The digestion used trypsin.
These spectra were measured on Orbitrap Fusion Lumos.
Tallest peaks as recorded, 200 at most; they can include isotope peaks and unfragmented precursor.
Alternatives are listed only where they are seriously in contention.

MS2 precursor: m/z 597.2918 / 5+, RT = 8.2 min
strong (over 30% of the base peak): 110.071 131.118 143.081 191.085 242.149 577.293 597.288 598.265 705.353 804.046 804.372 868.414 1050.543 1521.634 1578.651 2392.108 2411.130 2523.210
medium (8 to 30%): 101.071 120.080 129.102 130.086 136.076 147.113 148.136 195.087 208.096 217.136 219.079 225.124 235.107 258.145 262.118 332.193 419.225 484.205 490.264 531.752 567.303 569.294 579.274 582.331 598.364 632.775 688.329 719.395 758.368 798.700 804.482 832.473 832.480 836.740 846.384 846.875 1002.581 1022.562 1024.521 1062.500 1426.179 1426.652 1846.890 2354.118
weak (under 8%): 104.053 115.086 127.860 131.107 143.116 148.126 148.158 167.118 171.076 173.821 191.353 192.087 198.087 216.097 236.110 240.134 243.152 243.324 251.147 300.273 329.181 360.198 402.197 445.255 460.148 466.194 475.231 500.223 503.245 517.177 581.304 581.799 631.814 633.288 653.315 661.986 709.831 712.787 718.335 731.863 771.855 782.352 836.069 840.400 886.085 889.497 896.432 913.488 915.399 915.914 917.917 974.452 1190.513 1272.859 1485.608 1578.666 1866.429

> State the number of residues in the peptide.
28 residues in total.

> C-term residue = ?
The residue is lysine (K).

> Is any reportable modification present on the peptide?
Yes, it bears carbamidomethylation on C16.

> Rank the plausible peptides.
1. LQSMLGSLRPAHLGPC(cam)SDGHYQSASGQK [secure, 99%]

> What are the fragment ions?
2523.210 y24, 1521.634 y14, 191.085 internal SM-CO, 804.046 y23^3, 868.414 y8, 597.288 p^5, 110.071 H immonium, 577.293 y6, 242.149 b2, 705.353 y7, 2392.108 y23-H2O, 129.102 y1-H2O, 219.079 internal SM, 136.076 Y immonium, 1426.179 y27-H2O^2, 147.113 y1, 225.124 b2-NH3, 419.225 y4, 1426.652 y27-NH3^2, 130.086 y1-NH3, 846.384 y16^2, 332.193 y3, 688.329 y7-NH3, 490.264 y5, 531.752 y10^2, 1062.500 y10, 632.775 y12^2, 258.145 y2-NH3, 101.071 Q immonium, 195.087 internal GH, 216.097 internal QS, 1578.666 y15, 712.787 y13^2, 198.087 internal QS-H2O, 104.053 M immonium, 329.181 b3, 460.148 internal PC(cam)SD, 503.245 y9^2, 192.087 internal SM-CO M+1, 718.335 y20^3, 243.152 b2 M+1, 402.197 y4-NH3